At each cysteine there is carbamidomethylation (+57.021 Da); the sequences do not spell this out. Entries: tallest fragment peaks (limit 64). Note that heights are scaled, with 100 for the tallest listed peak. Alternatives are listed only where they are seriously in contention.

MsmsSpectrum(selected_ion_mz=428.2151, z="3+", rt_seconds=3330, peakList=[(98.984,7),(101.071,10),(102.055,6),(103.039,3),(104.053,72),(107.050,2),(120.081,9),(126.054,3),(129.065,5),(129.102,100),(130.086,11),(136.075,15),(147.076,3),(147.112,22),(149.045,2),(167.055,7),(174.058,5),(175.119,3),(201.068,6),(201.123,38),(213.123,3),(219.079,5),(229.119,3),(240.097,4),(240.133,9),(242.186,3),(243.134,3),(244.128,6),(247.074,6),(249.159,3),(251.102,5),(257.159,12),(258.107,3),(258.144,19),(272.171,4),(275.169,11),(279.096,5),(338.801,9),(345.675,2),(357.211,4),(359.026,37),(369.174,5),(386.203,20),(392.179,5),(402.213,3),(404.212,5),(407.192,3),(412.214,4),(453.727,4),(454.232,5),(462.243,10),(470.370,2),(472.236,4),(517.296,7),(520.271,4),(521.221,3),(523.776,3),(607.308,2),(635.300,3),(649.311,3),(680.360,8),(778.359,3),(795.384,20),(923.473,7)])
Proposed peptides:
1. MDIKDYLEQK: very high
Modified residues: none | Molecular formula: C56H91N13O19S | Precursor error: -3.1 ppm | Share of listed intensity explained: 64% | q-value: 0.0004 | Organism: Nitrospira moscoviensis | Precursor neutral mass: 1281.623 Da | Stretches of unproven order: M1-D2
Identified fragments: [(101.071, "imm Q"), (102.055, "imm E"), (104.053, "imm M"), (129.102, "y1-H2O"), (130.086, "y1-NH3"), (136.075, "imm Y"), (147.112, "y1"), (219.079, "a2"), (247.074, "b2"), (257.159, "y2-H2O"), (258.144, "y2-NH3"), (275.169, "y2"), (357.211, "int. DIK"), (386.203, "y3-H2O"), (392.179, "int. DYL"), (404.212, "y3"), (407.192, "int. KDY"), (453.727, "y7-NH3^2"), (462.243, "y7^2"), (472.236, "int. DIKD"), (517.296, "y4"), (520.271, "int. IKDY"), (521.221, "int. DYLE"), (680.360, "y5"), (778.359, "y6-NH3"), (795.384, "y6"), (923.473, "y7")]

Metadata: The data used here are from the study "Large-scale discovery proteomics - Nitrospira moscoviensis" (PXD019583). Sampled organism(s): Nitrospira moscoviensis. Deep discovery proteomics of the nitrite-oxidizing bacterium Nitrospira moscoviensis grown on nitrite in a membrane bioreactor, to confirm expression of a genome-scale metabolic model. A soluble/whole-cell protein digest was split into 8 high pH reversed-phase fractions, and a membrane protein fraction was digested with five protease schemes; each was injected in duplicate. Conditions of this sample: run type: fraction series; strain: M-1; genome: NZ_CP011801.1; material: cells; medium: NOB mineral salts medium with nitrite; setting: membrane bioreactor, steady state; extract: soluble protein fraction, high pH reversed-phase fractionated; fraction: high pH fraction 3. Proteolytic enzyme: trypsin. Note that the instrument was Q Exactive.